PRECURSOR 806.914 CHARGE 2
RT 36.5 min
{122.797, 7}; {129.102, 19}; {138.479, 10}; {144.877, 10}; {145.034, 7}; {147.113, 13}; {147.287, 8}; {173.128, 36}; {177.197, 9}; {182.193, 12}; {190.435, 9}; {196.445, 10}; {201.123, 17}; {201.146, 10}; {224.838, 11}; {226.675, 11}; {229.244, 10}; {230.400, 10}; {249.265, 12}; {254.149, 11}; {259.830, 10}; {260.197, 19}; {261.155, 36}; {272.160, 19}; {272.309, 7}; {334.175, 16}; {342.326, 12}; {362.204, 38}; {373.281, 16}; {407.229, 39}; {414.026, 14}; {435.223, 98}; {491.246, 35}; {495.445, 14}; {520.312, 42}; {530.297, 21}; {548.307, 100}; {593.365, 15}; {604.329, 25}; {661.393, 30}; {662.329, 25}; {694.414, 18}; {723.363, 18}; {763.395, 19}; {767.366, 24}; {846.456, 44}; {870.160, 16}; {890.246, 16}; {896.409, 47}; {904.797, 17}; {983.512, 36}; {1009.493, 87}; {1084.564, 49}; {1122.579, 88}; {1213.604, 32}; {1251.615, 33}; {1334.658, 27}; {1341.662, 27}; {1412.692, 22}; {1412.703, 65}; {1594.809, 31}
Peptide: SLAQETHEIIETNK (99%)
Mods: none | Calculated monoisotopic mass: 1611.8104 Da | Backbone bonds with an ion: 13 of 13 | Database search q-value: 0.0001 | Measured neutral mass: 1611.813 Da
Peaks accounted for:
129.102	y(1)-H2O
147.113	y(1)
173.128	a(2)
201.123	b(2)
254.149	b(3)-H2O
261.155	y(2)
272.160	b(3)
362.204	y(3)
491.246	y(4)
604.329	y(5)
662.329	y(11)-H2O^2
763.395	y(13)^2
767.366	b(7)
846.456	y(7)
896.409	b(8)
983.512	y(8)
1009.493	b(9)
1084.564	y(9)
1122.579	b(10)
1213.604	y(10)
1251.615	b(11)
1334.658	b(12)-H2O
1341.662	y(11)
1412.703	y(12)

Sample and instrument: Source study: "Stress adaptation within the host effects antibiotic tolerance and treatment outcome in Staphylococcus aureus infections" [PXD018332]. Biological source: Staphylococcus aureus. Sample conditions: extract: insoluble protein fraction, trypsin digest. Enzyme used for proteolysis: trypsin. Acquisition was done on Q Exactive.